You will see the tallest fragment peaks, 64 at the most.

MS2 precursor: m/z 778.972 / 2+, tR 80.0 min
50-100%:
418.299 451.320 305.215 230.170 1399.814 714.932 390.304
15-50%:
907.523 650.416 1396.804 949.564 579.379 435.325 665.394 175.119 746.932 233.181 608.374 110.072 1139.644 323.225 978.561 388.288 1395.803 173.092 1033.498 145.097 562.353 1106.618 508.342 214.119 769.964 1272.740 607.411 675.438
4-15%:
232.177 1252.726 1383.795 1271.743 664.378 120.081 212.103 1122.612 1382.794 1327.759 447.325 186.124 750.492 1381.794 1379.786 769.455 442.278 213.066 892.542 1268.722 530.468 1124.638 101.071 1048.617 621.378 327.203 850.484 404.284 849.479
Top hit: (tmtpro)-LW(kyn)GLEAQK(tmtpro) [90%]
Modified residues: a TMTpro tag on the N-terminus, oxidation to kynurenine on W2 and a TMTpro tag on K8
Theoretical neutral mass: 1555.9219 Da
Share of listed intensity explained: 44%
Bond coverage: 6 of 7
From protein: SUMO-activating enzyme subunit 1 (SAE1, Q9UBE0)
Protein positions: 25-32
Taxon: Homo sapiens
Matched peaks:
451.320 y1
579.379 y2
650.416 y3
892.542 y5
949.564 y6
1139.644 y7
418.299 b1
608.374 b2
665.394 b3
907.523 b5
978.561 b6
1106.618 b7
562.353 y2-NH3
1122.612 y7-NH3
390.304 a1
769.964 precursor-H2O(2+)
101.071 immonium Q
305.215 tag ion

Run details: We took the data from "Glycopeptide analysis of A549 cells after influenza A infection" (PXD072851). Protease for the digest: trypsin. Fragmented by HCD.